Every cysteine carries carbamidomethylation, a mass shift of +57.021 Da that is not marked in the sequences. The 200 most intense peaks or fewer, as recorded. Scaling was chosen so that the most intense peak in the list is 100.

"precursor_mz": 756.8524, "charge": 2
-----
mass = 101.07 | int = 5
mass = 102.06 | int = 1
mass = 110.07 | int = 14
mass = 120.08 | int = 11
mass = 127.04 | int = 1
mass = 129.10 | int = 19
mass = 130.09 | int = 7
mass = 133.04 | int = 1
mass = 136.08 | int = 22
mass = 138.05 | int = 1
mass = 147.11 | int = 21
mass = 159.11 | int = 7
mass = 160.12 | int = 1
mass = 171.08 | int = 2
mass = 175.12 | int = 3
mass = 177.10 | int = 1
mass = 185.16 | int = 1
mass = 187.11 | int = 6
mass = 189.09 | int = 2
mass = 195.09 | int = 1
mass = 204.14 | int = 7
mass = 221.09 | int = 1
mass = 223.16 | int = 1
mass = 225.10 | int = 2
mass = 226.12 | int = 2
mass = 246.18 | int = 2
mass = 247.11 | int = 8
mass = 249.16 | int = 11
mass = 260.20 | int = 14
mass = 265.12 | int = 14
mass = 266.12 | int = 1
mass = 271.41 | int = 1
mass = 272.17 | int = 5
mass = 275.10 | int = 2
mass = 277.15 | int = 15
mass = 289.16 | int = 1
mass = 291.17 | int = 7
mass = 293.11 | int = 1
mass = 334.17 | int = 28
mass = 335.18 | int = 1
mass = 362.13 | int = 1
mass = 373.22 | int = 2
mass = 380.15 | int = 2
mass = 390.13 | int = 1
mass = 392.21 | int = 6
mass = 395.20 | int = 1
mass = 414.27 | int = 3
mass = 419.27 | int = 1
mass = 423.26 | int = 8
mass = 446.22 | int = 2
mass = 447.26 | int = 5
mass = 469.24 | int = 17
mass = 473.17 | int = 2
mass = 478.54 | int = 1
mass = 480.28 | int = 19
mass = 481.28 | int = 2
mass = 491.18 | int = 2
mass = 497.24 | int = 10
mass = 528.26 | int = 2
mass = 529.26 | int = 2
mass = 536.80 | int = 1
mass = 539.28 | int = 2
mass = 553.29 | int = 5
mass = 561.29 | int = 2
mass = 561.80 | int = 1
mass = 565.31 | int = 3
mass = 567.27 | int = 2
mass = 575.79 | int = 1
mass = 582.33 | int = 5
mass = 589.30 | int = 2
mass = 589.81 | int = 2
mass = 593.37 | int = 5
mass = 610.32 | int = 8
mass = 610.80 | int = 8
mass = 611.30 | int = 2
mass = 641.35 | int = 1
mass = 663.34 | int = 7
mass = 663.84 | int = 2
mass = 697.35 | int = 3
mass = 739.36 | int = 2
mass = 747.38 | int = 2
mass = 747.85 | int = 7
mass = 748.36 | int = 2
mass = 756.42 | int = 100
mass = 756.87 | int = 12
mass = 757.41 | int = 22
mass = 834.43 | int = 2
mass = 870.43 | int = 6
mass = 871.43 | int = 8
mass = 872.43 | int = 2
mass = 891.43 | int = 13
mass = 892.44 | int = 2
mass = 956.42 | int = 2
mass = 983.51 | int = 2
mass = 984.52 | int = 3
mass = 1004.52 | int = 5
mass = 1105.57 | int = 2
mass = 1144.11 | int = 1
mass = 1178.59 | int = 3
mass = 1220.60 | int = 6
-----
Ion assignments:
136.08 imm(Y)
147.11 y1
129.10 y1-H2O
110.07 imm(H)
265.12 a2
891.43 y9
120.08 imm(F)
610.80 y12++
610.32 y6
130.09 y1-NH3
204.14 y2
291.17 y3
747.85 prec-H2O++
187.11 y2-NH3
1220.60 y12
392.21 y4
553.29 y11++
1004.52 y10
697.35 y7
611.30 y12++ M+1
539.28 y5
171.08 int TS-H2O
491.18 b4-H2O
189.09 int TS
748.36 prec-H2O++ M+1
380.15 a3
892.44 y9 M+1
1105.57 y11
275.10 b2-H2O
446.22 y9++
225.10 int HS
195.09 int GH
266.12 a2 M+1
390.13 b3-H2O
102.06 a1
293.11 b2
Suggested sequence: EYDTLGHSAFTSGK
Confidence: high
Modifications: none
Chemical formula: C66H97N17O24
Calculated mass: 1511.6892 Da
Intensity explained: 36%
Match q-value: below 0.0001
Protein's organism: Homo sapiens
Observed mass: 1511.690 Da

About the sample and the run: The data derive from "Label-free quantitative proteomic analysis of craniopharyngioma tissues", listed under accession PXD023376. Sample source (organism): Homo sapiens. Frozen tumor tissue digested with trypsin; label-free nanoLC-MS/MS on Ultimate 3000 RSLC with EASY-Spray C18 50 cm column coupled to Q Exactive Plus, data-dependent top-15 HCD acquisition. Sample conditions: material: tumor tissue; clinical group: adamantinomatous craniopharyngioma. Proteins were cut into peptides with trypsin. The spectra come from Q Exactive Plus, and fragmentation was by HCD.